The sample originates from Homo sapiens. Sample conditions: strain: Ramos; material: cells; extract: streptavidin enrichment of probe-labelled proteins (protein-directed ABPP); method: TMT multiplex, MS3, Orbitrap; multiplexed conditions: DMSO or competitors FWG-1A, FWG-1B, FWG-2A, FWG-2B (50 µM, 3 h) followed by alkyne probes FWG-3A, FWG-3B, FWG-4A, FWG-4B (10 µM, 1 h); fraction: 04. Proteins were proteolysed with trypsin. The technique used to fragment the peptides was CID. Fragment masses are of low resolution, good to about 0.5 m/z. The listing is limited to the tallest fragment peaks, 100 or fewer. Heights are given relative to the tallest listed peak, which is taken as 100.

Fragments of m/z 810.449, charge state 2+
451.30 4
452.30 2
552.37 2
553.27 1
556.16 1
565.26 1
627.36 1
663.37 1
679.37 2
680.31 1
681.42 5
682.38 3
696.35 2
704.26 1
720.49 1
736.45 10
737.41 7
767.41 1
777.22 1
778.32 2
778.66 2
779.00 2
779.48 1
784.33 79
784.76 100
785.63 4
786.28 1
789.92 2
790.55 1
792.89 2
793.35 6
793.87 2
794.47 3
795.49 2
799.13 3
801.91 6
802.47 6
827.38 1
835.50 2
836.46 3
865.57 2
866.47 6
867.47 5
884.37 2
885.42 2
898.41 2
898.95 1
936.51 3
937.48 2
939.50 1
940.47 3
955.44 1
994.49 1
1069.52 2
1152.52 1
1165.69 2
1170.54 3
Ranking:
#1 DQIVDLTVGNNK(+304.21)	strong, 90%
Modified residues: a TMTpro tag on K12
Formula: C63[13C]7H119N17[15N]2O24
Theoretical neutral mass: 1618.8851 Da
Share of listed intensity explained: 8%
Bonds covered: 4 of 11
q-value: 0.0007
From protein: Keratin, type I cytoskeletal 9 (KRT9, P35527)
Measured neutral mass: 1618.883 Da
Order taken from the database: D1-L6, G9-N11
Fragment assignments:
- 451.30: y1
- 736.45: y4
- 835.50: y5
- 866.47: b8-H2O
- 936.51: y6
- 937.48: y6+i